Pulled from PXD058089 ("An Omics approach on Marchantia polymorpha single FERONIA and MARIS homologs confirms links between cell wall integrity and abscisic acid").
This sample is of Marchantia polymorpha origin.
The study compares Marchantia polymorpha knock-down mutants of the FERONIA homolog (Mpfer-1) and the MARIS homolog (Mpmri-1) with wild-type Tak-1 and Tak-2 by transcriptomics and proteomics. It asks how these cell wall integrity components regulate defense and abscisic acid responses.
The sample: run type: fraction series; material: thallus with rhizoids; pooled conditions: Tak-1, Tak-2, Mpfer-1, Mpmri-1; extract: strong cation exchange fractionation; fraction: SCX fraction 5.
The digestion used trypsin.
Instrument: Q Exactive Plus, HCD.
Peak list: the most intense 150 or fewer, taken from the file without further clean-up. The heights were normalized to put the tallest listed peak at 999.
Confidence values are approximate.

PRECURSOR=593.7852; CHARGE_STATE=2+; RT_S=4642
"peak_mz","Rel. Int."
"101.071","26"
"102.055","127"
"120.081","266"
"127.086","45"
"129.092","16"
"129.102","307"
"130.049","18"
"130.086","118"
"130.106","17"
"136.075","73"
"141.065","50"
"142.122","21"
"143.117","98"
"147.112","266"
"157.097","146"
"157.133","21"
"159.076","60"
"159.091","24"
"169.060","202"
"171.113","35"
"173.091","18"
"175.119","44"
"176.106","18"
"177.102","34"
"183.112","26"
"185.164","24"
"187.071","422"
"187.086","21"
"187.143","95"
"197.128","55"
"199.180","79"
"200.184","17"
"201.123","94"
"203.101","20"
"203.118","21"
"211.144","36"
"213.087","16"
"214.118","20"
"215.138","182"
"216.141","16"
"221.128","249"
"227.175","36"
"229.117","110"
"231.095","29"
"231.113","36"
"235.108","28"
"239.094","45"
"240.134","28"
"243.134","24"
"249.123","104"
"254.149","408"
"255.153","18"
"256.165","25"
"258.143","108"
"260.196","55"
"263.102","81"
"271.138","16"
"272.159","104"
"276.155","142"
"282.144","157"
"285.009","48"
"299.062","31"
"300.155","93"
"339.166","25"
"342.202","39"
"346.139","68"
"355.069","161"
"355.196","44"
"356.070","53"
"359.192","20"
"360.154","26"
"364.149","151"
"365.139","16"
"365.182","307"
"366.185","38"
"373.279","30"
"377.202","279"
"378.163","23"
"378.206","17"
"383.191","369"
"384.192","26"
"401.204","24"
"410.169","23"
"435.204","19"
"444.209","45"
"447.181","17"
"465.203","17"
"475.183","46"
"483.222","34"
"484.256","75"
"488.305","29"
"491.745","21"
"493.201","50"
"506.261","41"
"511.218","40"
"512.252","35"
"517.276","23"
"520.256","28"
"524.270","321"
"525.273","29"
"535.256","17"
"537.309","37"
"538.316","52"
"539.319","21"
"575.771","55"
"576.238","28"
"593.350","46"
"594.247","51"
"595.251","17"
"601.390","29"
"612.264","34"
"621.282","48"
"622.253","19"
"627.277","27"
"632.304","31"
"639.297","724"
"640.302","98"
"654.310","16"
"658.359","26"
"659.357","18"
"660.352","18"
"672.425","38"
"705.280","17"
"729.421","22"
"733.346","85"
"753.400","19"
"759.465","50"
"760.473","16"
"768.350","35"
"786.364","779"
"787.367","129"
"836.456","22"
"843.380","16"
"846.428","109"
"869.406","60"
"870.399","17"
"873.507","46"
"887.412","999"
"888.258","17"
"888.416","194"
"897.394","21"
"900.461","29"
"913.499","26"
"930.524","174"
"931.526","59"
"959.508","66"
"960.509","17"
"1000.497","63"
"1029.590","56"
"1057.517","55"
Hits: {"EGITFDFTEK": "99%"}
Mods: none | Elemental formula: C54H79N11O19 | Explained intensity: 66% | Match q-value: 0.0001 | Observed mass: 1185.556 Da
Annotated peaks: {"102.055": "a1", "120.081": "immonium F", "129.102": "y1-H2O", "130.086": "y1-NH3", "130.106": "y1-H2O M+1", "143.117": "int. GI-CO", "147.112": "y1", "159.076": "a2", "169.060": "b2-H2O", "171.113": "int. GI", "187.071": "b2", "187.143": "int. IT-CO", "197.128": "int. IT-H2O", "203.101": "int. TE-CO", "213.087": "int. TE-H2O", "215.138": "int. IT", "216.141": "int. IT M+1", "221.128": "int. TF-CO", "231.095": "int. TE", "231.113": "int. TF-H2O", "235.108": "int. FD-CO", "249.123": "int. TF", "258.143": "y2-H2O", "263.102": "int. FD", "272.159": "a3", "276.155": "y2", "282.144": "b3-H2O", "300.155": "b3", "346.139": "int. TFD-H2O", "359.192": "y3-H2O", "360.154": "int. FTE-H2O", "364.149": "int. TFD", "377.202": "y3", "378.163": "int. FTE", "378.206": "y3 M+1", "383.191": "b4-H2O", "384.192": "b4-H2O M+1", "401.204": "b4", "410.169": "int. FDF", "435.204": "y7-H2O++", "444.209": "y7++", "491.745": "y8-H2O++", "506.261": "y4-H2O", "511.218": "int. TFDF", "520.256": "y9-H2O++", "524.270": "y4", "525.273": "y4 M+1", "621.282": "y5-H2O", "639.297": "y5", "640.302": "y5 M+1", "768.350": "y6-H2O", "786.364": "y6", "787.367": "y6 M+1", "869.406": "y7-H2O", "887.412": "y7", "888.416": "y7 M+1", "1000.497": "y8", "1057.517": "y9"}
Probably mixed in: DLIITDLNDR (2+), giving y1 175.119, b2 229.117, b3 342.202, y6 733.346, y7 846.428, y8 959.508